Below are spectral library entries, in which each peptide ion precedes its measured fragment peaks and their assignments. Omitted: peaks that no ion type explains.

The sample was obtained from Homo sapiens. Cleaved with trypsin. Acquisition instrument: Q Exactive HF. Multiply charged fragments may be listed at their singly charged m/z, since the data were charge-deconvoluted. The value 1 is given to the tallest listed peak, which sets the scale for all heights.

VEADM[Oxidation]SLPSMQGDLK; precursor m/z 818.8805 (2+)
147.112|0.086 <y1>
201.123|0.200 <a2>
229.118|0.289 <b2>
260.196|0.121 <y2>
263.068|0.074 <int(DM[Oxidation])>
334.109|0.066 <int(ADM[Oxidation])>
415.176|0.047 <b4>
432.244|0.114 <y4>
560.299|0.078 <y5>
616.237|0.169 <int(PSMQGD)>
778.368|0.066 <y7>
857.409|0.156 <y8-H2O>
875.427|1.000 <y8>
988.499|0.079 <y9>
Confidence: 99%

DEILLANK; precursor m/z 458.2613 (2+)
147.113|0.240 <y1>
157.133|0.103 <int(LA-CO)>
185.129|0.148 <int(LA)>
199.180|0.376 <int(IL-CO)>
217.082|1.000 <a2>
227.175|0.466 <int(IL)>
244.131|0.217 <y2-NH3>
245.077|0.934 <b2>
261.155|0.655 <y2>
332.192|0.414 <y3>
340.259|0.101 <int(ILL)>
358.161|0.144 <b3>
445.277|0.724 <y4>
558.363|0.521 <y5>
671.443|0.178 <y6>
Confidence: 99%

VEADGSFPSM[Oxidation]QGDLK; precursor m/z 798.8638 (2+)
147.113|0.087 <y1>
187.073|0.044 <int(AD)>
201.123|0.620 <a2>
229.118|0.774 <b2>
244.092|0.062 <int(ADG)>
260.196|0.174 <y2>
292.129|0.042 <int(GSF)>
298.103|0.068 <int(EAD-H2O)>
300.154|0.069 <b3>
301.115|0.053 <int(QGD)>
316.114|0.057 <int(EAD)>
432.245|0.082 <y4>
446.213|0.145 <y8(2+)>
560.296|0.093 <y5>
632.232|0.335 <int(PSM[Oxidation]QGD)>
643.342|0.078 <y6-CH4SO>
730.367|0.072 <y7-CH4SO>
794.371|0.072 <y7>
827.428|1.000 <y8-CH4SO>
873.404|0.055 <y8-H2O>
891.423|0.985 <y8>
1038.480|0.128 <y9>
1164.544|0.052 <y11-H2O>
1182.540|0.196 <y11>
1233.577|0.077 <y12-CH4SO>
1297.576|0.076 <y12>
1304.601|0.067 <y13-CH4SO>
Confidence: 99%